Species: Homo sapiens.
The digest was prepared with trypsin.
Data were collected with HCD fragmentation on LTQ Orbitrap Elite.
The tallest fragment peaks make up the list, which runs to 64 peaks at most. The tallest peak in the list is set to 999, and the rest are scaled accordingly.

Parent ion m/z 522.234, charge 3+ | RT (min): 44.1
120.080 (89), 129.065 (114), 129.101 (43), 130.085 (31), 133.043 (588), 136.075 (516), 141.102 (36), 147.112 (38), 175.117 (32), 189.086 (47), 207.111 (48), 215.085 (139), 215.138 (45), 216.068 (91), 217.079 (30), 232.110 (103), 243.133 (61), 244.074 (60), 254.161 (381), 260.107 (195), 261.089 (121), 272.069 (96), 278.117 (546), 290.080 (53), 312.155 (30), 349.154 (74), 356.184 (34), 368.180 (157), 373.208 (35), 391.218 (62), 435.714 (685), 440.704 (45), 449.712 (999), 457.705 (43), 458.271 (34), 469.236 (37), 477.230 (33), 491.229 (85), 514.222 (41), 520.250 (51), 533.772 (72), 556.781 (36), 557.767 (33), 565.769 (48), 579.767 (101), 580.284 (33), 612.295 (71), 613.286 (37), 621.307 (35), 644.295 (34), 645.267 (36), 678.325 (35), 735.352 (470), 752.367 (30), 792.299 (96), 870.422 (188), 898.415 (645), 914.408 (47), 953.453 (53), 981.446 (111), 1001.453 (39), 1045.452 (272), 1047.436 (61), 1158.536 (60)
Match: RPHETGGYM[Oxidation]LEC[Carbamidomethyl]V (99%)
Modifications: oxidation on M9 and carbamidomethylation on C12
Matched intensity: 67%
Backbone bonds with an ion: 9 of 12
Organism: Homo sapiens
Measured neutral mass: 1563.680 Da
Cleavage: one end was not made by the enzyme
Residues the ladder does not order: R1-P2, E4-T5, C12-V13
Peak annotations: imm. C(cam) 133.043 | imm. Y 136.075 | LE-CO internal 215.138 | LE internal 243.133 | b2 254.161 | y2-H2O 260.107 | EC[Carbamidomethyl]-H2O internal 272.069 | y2 278.117 | EC[Carbamidomethyl] internal 290.080 | b7²⁺ 368.180 | b3-H2O 373.208 | b3 391.218 | b8-H2O²⁺ 440.704 | b8²⁺ 449.712 | b9-H2O²⁺ 514.222 | b10²⁺ 579.767 | b5 621.307 | b11²⁺ 644.295 | b6 678.325 | b7 735.352 | a8 870.422 | b8 898.415 | b9-CH4SO 981.446 | b9 1045.452 | b10 1158.536